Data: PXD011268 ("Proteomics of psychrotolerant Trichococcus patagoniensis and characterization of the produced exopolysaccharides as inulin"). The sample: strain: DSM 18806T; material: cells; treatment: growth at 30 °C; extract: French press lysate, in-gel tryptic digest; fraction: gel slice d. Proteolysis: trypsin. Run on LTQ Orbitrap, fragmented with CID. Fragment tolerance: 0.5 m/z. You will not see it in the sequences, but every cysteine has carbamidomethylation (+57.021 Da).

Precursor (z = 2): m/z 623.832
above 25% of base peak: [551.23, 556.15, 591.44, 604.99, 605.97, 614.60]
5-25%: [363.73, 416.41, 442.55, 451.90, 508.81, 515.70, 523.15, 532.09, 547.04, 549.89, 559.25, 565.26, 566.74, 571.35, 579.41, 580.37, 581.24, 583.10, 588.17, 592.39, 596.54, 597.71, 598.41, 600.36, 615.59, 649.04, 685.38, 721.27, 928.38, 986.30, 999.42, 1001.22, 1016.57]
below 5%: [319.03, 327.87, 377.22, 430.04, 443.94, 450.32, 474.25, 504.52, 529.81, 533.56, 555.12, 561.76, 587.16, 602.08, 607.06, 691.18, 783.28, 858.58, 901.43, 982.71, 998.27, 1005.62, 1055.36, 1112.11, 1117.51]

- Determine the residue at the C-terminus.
  Valine (V)

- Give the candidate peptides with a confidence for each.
  QKVLESSEDLV (confident)

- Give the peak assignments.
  {"508.81": "b9++", "565.26": "b10++", "580.37": "b5-H2O", "598.41": "b5", "614.60": "precursor-H2O++", "685.38": "b6", "901.43": "b8", "999.42": "b9-NH3", "1016.57": "b9"}

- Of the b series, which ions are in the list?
  b5, b6, b8, b9 and b10.

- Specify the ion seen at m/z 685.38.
  m/z 685.38: b6, the first 6 residues (QKVLES), charge 1+.